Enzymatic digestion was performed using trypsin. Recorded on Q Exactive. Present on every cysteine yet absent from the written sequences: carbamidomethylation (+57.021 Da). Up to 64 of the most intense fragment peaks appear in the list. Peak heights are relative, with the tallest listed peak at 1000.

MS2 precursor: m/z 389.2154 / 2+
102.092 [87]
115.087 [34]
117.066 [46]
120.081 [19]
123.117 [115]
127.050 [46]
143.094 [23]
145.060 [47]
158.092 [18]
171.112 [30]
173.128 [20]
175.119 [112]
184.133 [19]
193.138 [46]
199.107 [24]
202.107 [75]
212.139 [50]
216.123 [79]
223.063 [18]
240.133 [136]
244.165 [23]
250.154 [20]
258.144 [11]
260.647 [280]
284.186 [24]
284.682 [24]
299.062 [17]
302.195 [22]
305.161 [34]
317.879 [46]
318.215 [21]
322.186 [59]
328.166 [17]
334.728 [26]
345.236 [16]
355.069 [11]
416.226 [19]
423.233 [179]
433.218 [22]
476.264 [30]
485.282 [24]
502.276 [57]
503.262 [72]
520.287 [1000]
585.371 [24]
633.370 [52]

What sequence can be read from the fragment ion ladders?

The precursor's neutral mass is 776.416 Da, given m/z 389.2154 and charge 2+.

Series: y; read from: C-terminus; start: water plus a proton (19.018):
y1 175.119: +156.101 = R
y2 322.186: +147.067 = F
y3 423.233: +101.047 = T
y4 520.287: +97.054 = P
y5 633.370: +113.083 = L/I
Step from the final y ion to the whole peptide (MH+): 144.05 = a gap that could be G + S

The b-ion series, read from the N-terminus, with a start of 1.007 (one proton):
b2 145.060: +144.053 = a gap that could be G + S
b3 258.144: +113.084 = L/I

Together the steps give <gap 144.053>LPTFR, with each open stretch written as its mass. Each L may be isoleucine.

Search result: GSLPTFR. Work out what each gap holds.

144.053: GS, 144.053 by calculation
Total: 776.418 Da calculated, 776.416 Da from the precursor.

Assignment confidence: almost certain, 99%
Labelled peaks:
  117.066 a2
  120.081 imm F
  127.050 b2-H2O
  145.060 b2
  158.092 y1-NH3
  171.112 PT-CO internal
  175.119 y1
  199.107 PT internal
  240.133 b3-H2O
  258.144 b3
  260.647 y4 2+
  305.161 y2-NH3
  322.186 y2
  423.233 y3
  502.276 y4-H2O
  503.262 y4-NH3
  520.287 y4
  633.370 y5